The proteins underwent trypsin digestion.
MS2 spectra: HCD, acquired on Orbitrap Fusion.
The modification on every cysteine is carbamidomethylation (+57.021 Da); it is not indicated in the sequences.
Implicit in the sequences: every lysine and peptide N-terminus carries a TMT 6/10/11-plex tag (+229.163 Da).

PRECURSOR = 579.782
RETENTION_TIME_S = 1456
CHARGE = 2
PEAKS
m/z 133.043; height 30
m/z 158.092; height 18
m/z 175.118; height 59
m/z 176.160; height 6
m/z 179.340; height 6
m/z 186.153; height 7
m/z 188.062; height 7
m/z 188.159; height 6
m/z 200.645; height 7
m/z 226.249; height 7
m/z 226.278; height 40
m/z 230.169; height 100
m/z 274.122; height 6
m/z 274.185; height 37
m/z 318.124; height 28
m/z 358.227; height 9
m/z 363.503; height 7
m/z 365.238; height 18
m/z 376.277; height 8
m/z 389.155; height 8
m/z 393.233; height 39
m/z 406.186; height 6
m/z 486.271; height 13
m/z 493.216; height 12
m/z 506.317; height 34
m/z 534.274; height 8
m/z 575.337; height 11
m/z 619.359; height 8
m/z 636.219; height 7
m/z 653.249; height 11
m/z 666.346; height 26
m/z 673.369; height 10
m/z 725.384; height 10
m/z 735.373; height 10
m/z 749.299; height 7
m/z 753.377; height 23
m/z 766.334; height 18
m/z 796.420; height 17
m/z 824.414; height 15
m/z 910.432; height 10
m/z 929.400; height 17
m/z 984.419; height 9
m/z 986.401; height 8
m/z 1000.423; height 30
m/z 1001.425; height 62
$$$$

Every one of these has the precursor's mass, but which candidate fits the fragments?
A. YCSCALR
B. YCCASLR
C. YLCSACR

Answer: C (YLCSACR). Matched b and y fragment ions: 3 for A, 3 for B and 10 for C.

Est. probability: 99%
Matched peaks:
mz,ion
133.043,C(cam) immonium
158.092,y1-NH3
175.118,y1
230.169,intact tag
274.122,internal LC
318.124,y2-NH3
365.238,a1
389.155,y3-NH3
393.233,b1
406.186,y3
493.216,y4
506.317,b2
636.219,y5-NH3
653.249,y5
666.346,b3
725.384,a4
735.373,b4-H2O
749.299,y6-NH3
753.377,b4
766.334,y6
796.420,a5
824.414,b5